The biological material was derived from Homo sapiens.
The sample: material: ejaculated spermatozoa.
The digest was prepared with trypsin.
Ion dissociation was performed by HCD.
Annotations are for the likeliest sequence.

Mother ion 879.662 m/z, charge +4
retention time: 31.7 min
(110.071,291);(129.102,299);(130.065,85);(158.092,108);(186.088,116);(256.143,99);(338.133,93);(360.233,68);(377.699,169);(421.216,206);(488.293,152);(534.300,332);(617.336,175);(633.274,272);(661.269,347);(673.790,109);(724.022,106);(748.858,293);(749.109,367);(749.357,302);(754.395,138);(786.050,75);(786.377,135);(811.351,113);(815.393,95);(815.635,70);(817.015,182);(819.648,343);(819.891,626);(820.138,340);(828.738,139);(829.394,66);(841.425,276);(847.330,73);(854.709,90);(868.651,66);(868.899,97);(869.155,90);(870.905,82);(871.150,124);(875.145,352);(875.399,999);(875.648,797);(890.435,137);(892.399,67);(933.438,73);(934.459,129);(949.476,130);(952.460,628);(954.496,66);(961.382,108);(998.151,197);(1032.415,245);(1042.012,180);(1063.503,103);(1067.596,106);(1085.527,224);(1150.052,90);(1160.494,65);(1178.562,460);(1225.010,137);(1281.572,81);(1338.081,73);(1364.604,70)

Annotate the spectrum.
110.071 (Imm-H), 158.092 (y1-17), 186.088 (internal-NA), 338.133 (b3), 360.233 (y3), 377.699 (y6^2), 421.216 (y7^2), 488.293 (y4), 534.300 (y9^2), 617.336 (y5), 633.274 (a5), 661.269 (b5), 673.790 (b12^2), 724.022 (y19^3), 754.395 (y6), 786.050 (y21^3), 817.015 (b22^3), 828.738 (y22^3), 841.425 (y7), 847.330 (b7), 854.709 (b23^3), 875.145 (precursor-18^4), 875.399 (precursor-17^4), 875.648 (precursor-17^4 13C), 890.435 (y24^3), 892.399 (b24^3), 933.438 (y25^3), 949.476 (y16^2), 952.460 (y26^3), 954.496 (y8), 961.382 (b8), 998.151 (y27^3), 1032.415 (b9), 1042.012 (y18^2), 1067.596 (y9), 1085.527 (y19^2), 1150.052 (y20^2), 1160.494 (b10), 1178.562 (y21^2), 1225.010 (b22^2), 1281.572 (b23^2), 1338.081 (b24^2)

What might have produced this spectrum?
[Gln->pyro-Glu]-QEPWHGENAKGESGQSTNREQDLLSHEQKGR - confident

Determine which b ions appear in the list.
b3, b5, b7, b8, b9, b10, b12, b22, b23 and b24.